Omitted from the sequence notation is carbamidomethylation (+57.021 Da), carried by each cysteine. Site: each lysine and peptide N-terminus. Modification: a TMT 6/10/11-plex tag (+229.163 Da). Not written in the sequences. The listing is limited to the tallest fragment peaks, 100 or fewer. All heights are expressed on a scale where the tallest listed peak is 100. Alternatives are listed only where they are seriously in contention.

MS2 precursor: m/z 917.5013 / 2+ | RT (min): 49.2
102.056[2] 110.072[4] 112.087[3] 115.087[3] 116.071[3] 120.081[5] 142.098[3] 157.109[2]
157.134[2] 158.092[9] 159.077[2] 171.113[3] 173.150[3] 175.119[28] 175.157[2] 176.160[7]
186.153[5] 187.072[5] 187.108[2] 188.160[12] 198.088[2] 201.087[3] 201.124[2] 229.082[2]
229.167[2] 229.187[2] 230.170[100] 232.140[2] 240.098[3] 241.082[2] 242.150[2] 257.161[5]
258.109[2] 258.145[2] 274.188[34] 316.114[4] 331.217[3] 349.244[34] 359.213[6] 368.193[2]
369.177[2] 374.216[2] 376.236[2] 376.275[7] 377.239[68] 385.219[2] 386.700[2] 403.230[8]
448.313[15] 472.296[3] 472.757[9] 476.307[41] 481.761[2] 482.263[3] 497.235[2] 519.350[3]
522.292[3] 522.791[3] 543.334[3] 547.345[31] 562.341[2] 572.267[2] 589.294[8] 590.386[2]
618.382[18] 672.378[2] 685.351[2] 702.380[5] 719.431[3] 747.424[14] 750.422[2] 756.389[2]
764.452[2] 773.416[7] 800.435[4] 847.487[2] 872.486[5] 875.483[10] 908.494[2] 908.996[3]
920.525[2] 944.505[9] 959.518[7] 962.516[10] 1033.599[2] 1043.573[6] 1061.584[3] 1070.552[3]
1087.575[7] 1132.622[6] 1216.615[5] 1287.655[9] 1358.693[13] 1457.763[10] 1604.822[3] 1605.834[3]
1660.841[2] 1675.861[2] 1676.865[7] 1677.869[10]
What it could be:
  FVAAEQSVALGEEVR | 0.99
Chemical formula: C78[13C]4H133N20[15N]O26; Theoretical neutral mass: 1832.9835 Da; Intensity explained: 79%; Cleavages seen: 13 of 14; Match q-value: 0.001; Source protein: Heat shock 70 kDa protein 12B (Hspa12b, Q9CZJ2); Residues: 577-591; Species: Mus musculus; Neutral mass: 1832.988 Da
Peaks accounted for: y1 (175.119), y2 (274.188), y3 (403.230), y5 (589.294), y6 (702.380), y7 (773.416), y8 (872.486), y9 (959.518), y10 (1087.575), y11 (1216.615), y12 (1287.655), y13 (1358.693), y14 (1457.763), b1 (377.239), b2 (476.307), b3 (547.345), b4 (618.382), b5 (747.424), b6 (875.483), b7 (962.516), b8 (1061.584), b9 (1132.622), y1-H2O (157.109), y1-NH3 (158.092), y2-NH3 (257.161), y3-H2O (385.219), y5-NH3 (572.267), y6-NH3 (685.351), y7-NH3 (756.389), y10-NH3 (1070.552), b7-H2O (944.505), b8-H2O (1043.573), a1 (349.244), a2 (448.313), a3 (519.350), a4 (590.386), a5 (719.431), a6 (847.487), prec-H2O^2 (908.494), GE-CO internal (159.077), VA internal (171.113), GE internal (187.072), SV internal (187.108), AE internal (201.087), EQ-H2O internal (240.098), VAA internal (242.150), EQ internal (258.109), SVA internal (258.145), GEE internal (316.114), immonium E (102.056), immonium R-NH3 (112.087), immonium F (120.081), whole tag (230.170), prec-H2O^2 isotope (908.996)
Probably co-isolated: ELAEQLGLSTGEK [z=2] - y1 (376.275), b2 (472.296), b3 (543.334), y3 (562.341), b4 (672.378), y5 (750.422), b5 (800.435), y7 (920.525)

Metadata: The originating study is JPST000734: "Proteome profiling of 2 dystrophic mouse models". The sample was obtained from Mus musculus. The sample: strain: C57BL/6 background; material: tibialis anterior muscle; health: mixed: healthy and Duchenne muscular dystrophy models; time: 16 weeks of age; multiplexed genotypes: wild type, mdx, mdx52 (3 mice each); fraction: IEF fraction 32. The protein sample was treated with trypsin for digestion. Tandem mass spectra were obtained on Q Exactive by means of HCD fragmentation.